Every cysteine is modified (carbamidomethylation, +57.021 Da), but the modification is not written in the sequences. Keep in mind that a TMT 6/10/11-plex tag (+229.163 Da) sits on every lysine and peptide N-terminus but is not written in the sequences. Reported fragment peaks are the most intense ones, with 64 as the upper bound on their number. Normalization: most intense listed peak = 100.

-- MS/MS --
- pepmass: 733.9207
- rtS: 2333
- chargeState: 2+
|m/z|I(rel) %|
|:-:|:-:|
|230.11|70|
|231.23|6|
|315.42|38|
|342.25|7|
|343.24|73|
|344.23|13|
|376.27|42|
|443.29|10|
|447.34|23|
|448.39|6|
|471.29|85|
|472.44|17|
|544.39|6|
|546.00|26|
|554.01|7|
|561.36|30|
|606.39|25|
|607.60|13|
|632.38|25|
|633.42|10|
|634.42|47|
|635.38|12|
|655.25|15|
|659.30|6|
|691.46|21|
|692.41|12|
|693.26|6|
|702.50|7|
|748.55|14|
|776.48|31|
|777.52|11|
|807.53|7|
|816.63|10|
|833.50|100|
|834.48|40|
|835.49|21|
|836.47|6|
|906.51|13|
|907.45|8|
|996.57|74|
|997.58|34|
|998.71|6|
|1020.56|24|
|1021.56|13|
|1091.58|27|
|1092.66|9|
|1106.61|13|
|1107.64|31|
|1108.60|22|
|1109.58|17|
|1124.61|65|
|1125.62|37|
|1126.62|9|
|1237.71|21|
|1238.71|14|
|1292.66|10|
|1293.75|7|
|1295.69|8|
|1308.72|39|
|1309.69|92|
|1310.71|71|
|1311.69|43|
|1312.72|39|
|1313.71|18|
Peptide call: IQYGGSANAK
Estimated probability: 99%
Monoisotopic mass: 1465.8295 Da
Mass error: -1.8 ppm
Cleavages seen: 9 of 9
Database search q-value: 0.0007
Residues the ladder does not order: none
Fragment ions:
m/z 315.42: a1
m/z 343.24: b1
m/z 376.27: y1
m/z 443.29: a2
m/z 447.34: y2
m/z 448.39: y2 iso1
m/z 471.29: b2
m/z 472.44: b2 iso1
m/z 544.39: y3-NH3
m/z 554.01: y9-H2O²⁺
m/z 561.36: y3
m/z 606.39: a3
m/z 632.38: y4
m/z 633.42: y4 iso1
m/z 634.42: b3
m/z 635.38: b3 iso1
m/z 691.46: b4
m/z 692.41: b4 iso1
m/z 702.50: y5-NH3
m/z 748.55: b5
m/z 776.48: y6
m/z 777.52: y6 iso1
m/z 807.53: a6
m/z 833.50: y7
m/z 834.48: y7 iso1
m/z 835.49: b6
m/z 836.47: b6 iso1
m/z 906.51: b7
m/z 907.45: b7 iso1
m/z 996.57: y8
m/z 997.58: y8 iso1
m/z 1020.56: b8
m/z 1021.56: b8 iso1
m/z 1091.58: b9
m/z 1092.66: b9 iso1
m/z 1106.61: y9-H2O
m/z 1124.61: y9
m/z 1125.62: y9 iso1

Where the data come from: The material is from Pelagomonas calceolata. Sample details: strain: CCMP1756; material: cells; medium: Aquil synthetic seawater; mixed conditions: iron replete, deplete and resupply at high and low light, day and night, plus pooled reference; fraction: 3. Digestion: trypsin. Run on LTQ Orbitrap Velos, fragmented with CID. Fragment masses are of low resolution, good to about 0.5 m/z.